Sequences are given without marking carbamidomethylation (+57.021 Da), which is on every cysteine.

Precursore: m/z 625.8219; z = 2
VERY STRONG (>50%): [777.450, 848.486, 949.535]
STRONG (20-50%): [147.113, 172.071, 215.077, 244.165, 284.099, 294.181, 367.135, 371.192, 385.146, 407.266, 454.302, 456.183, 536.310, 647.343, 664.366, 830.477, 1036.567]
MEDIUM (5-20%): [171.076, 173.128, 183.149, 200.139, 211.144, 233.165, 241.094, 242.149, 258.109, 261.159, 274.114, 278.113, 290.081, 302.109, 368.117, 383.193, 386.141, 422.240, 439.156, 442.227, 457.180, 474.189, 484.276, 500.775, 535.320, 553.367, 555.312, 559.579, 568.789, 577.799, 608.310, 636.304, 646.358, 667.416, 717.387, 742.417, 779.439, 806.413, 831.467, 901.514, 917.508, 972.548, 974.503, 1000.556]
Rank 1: [Carbamyl]-GNSTAIQELFK (very strong, 99%)
Intensity explained: 63%
Neutral mass: 1249.629 Da
Residues the ladder does not order: G1-N2
Marked peaks:
848.486 → y7
777.450 → y6
949.535 → y8
664.366 → y5
294.181 → y2
385.146 → b4-H2O
284.099 → b3-H2O
215.077 → b2
456.183 → b5-H2O
536.310 → y4
371.192 → IQE internal
147.113 → y1
1036.567 → y9
830.477 → y7-H2O
647.343 → y5-NH3
407.266 → y3
258.109 → QE internal
831.467 → y7-NH3
302.109 → b3
442.227 → AIQE internal
274.114 → a3
233.165 → LF-CO internal
646.358 → y5-H2O
484.276 → IQEL internal
242.149 → IQ internal
261.159 → LF internal

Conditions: Sample: Homo sapiens. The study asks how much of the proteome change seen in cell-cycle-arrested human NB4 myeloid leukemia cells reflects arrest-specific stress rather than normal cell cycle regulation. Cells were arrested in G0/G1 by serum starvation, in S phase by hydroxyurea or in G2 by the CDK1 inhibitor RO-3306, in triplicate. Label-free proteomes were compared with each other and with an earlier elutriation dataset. Conditions of this sample: strain: NB4; material: cells; medium: RPMI-1640; method: label-free nanoLC-MS/MS, Q Exactive, Top10 HCD. Ions fragmented via HCD.